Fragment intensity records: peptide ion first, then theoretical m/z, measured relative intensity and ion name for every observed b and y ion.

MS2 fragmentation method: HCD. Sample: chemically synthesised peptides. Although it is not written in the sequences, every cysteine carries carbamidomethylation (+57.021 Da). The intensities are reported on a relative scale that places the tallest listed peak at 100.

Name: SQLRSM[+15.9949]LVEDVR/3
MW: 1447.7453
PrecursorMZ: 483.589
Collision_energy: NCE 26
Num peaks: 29
175.119 5 y1+
216.098 39 b2+
243.145 2 b4++
259.632 1 y4++
274.187 84 y2+
286.661 1 b5++
309.166 5 y5++
329.182 2 b3+
360.179 14 b6++
365.708 1 y6++
389.214 9 y3+
416.721 15 b7++
439.226 1 y7++
466.255 5 b8++
482.742 1 y8++
485.283 2 b4+
518.257 50 y4+
530.776 1 b9++
560.793 13 y9++
572.315 1 b5+
588.290 1 b10++
617.325 100 y5+
617.335 100 y10++
681.364 4 y11++
719.350 9 b6+
730.409 5 y6+
832.435 11 b7+
931.503 1 b8+
964.477 1 y8+

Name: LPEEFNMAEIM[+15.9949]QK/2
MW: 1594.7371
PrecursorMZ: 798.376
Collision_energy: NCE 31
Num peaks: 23
147.113 12 y1+
211.144 33 b2+
275.171 17 y2+
340.187 26 b3+
422.207 58 y3+
469.229 22 b4+
535.291 37 y4+
616.298 11 b5+
664.333 30 y5+
730.341 10 b6+
735.371 53 y6+
741.834 100 y12++
861.381 7 b7+
866.411 37 y7+
932.418 4 b8+
980.454 48 y8+
1061.461 16 b9+
1127.522 39 y9+
1174.545 7 b10+
1256.565 28 y10+
1321.580 16 b11+
1385.608 26 y11+
1482.660 3 y12+

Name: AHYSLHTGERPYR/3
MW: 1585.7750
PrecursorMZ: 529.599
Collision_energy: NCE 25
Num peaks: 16
175.119 1 y1+
209.103 30 b2+
296.172 1 y4++
338.182 1 y2+
372.167 6 b3+
389.204 1 y6++
435.235 1 y3+
439.728 1 y7++
459.199 1 b4+
508.257 3 y8++
564.799 3 y9++
591.336 1 y4+
608.315 23 y10++
689.847 100 y11++
758.376 1 y12++
996.453 1 b9+

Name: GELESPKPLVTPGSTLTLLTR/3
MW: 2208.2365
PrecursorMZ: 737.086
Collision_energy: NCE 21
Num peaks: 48
175.119 1 y1+
187.071 2 b2+
276.167 3 y2+
300.155 3 b3+
358.737 1 y6++
389.251 3 y3+
409.261 1 y7++
419.719 1 b8++
429.198 4 b4+
452.777 1 y8++
476.261 1 b9++
502.335 4 y4+
516.230 2 b5+
525.795 4 b10++
529.814 100 y10++
576.319 18 b11++
580.338 23 y11++
603.382 12 y5+
613.283 1 b6+
624.845 1 b12++
629.872 1 y12++
653.356 2 b13++
696.872 1 b14++
716.466 6 y6+
734.940 1 y14++
741.378 1 b7+
747.396 1 b15++
803.938 2 b16++
817.514 3 y7+
847.514 2 y16++
854.462 1 b17++
891.030 3 y17++
904.546 3 y8+
911.004 1 b18++
951.515 3 b9+
955.552 2 y18++
961.568 4 y9+
967.546 1 b19++
1012.094 1 y19++
1018.070 1 b20++
1050.583 13 b10+
1058.620 24 y10+
1151.631 28 b11+
1159.668 2 y11+
1258.737 1 y12+
1305.705 1 b13+
1392.737 1 b14+
1493.785 1 b15+

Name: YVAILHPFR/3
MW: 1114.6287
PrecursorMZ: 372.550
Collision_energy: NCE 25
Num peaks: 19
175.119 9 y1+
210.124 6 y3++
263.139 15 b2+
278.653 39 y4++
322.187 4 y2+
334.176 3 b3+
335.195 35 y5++
349.205 1 b6++
391.737 19 y6++
419.240 100 y3+
427.256 96 y7++
447.260 1 b4+
476.790 20 y8++
556.299 46 y4+
560.344 1 b5+
669.383 36 y5+
697.403 1 b6+
782.467 5 y6+
853.504 2 y7+

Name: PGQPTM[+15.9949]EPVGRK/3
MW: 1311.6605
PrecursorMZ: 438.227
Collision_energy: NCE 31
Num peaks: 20
147.113 4 y1+
155.081 10 b2+
278.682 37 y5++
283.140 38 b3+
343.203 1 y6++
360.235 20 y3+
380.193 5 b4+
416.721 6 y7++
459.304 19 y4+
467.245 6 y8++
481.241 10 b5+
515.771 59 y9++
556.357 100 y5+
608.311 13 y11++
628.276 9 b6+
685.399 16 y6+
757.319 8 b7+
832.435 4 y7+
933.482 2 y8+
1030.535 5 y9+

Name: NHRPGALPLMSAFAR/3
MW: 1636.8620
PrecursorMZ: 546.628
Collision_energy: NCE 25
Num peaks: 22
175.119 8 y1+
252.109 9 b2+
317.164 11 b6++
341.671 3 y6++
373.706 64 b7++
393.224 5 y3+
408.210 8 b3+
422.233 36 b8++
446.739 100 y8++
464.262 17 y4+
478.775 62 b9++
503.281 3 y9++
544.295 20 b10++
551.294 65 y5+
587.811 5 b11++
633.322 20 b6+
682.334 75 y6+
693.887 30 y13++
746.406 92 b7+
795.418 28 y7+
892.471 58 y8+
956.542 15 b9+